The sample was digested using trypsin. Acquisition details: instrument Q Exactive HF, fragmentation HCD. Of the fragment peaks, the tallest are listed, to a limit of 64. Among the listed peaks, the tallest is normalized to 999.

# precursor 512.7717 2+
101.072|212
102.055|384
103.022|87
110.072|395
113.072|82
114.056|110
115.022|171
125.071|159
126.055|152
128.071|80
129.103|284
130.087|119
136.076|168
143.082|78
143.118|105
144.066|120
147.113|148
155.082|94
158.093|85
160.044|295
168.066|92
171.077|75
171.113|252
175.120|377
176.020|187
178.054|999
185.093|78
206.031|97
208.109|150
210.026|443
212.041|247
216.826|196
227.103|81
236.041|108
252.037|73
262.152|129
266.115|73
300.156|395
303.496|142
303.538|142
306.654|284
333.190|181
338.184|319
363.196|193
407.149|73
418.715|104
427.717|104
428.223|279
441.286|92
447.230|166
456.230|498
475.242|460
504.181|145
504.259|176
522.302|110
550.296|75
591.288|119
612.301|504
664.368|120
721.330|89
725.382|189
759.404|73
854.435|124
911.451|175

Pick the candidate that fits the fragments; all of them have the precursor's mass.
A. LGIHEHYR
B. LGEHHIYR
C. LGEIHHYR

Candidate C. Ion matches (b and y): 9 for A, 10 for B and 14 for C.

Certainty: almost certain
Marked peaks:
102.055	immonium E
110.072	immonium H
136.076	immonium Y
143.118	a2
158.093	y1-NH3
171.113	b2
175.120	y1
300.156	b3
306.654	y4^2
338.184	y2
363.196	y5^2
418.715	y6-H2O^2
427.717	y6^2
456.230	y7^2
475.242	y3
504.259	precursor-NH3^2
522.302	a5
550.296	b5
612.301	y4
725.382	y5
854.435	y6
911.451	y7